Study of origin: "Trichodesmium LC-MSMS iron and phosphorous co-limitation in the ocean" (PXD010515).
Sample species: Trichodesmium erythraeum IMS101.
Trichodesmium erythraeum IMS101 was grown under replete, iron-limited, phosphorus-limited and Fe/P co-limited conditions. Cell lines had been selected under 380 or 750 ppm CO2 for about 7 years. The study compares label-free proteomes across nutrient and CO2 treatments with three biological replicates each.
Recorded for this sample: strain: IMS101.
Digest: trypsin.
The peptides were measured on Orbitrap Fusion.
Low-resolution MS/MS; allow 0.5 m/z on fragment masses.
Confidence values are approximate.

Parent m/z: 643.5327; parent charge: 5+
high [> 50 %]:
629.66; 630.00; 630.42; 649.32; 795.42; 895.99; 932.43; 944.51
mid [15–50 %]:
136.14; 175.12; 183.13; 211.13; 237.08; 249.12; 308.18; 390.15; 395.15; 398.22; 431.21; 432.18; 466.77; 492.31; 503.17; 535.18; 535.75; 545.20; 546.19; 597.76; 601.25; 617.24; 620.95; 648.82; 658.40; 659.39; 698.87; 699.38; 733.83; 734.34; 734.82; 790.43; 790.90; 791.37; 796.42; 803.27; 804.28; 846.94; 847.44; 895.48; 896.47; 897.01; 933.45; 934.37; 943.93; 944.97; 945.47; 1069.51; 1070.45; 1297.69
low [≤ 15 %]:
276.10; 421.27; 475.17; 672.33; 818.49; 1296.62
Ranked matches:
1. C(cam)DGGINADFTYIPPLLAVGAVHHHLIQER, probability 99%
Modifications: carbamidomethylation on C1; Elemental formula: C144H221N41O41S; Calculated monoisotopic mass: 3212.6189 Da; Error: +2.5 ppm; Matched intensity: 50%; From protein: glutamate synthase (ferredoxin) (Tery_0466, Q119A1); Protein's organism: Trichodesmium erythraeum; Observed mass: 3212.627 Da; Residues whose order the peaks leave open: C1-D2, A7-D8, F9-I12, A17-V18, G19-V21, Q27-E28
Assignments: imm(Y) = 136.14; y1 = 175.12; b2 = 276.10; b4 = 390.15; y6++ = 398.22; y3 = 432.18; a5 = 475.17; b5 = 503.17; y4 = 545.20; b6 = 617.24; y17+++ = 630.00; y11++ = 649.32; y5 = 658.40; y5 isotope = 659.39; y13++ = 734.34; y14++ = 790.90; y6 = 795.42; y6 isotope = 796.42; b8 = 803.27; b8 isotope = 804.28; y15++ = 847.44; y16++ = 895.99; y7 = 932.43; y7 isotope = 933.45; y17++ = 944.51; y8 = 1069.51; y8 isotope = 1070.45; y11 = 1296.62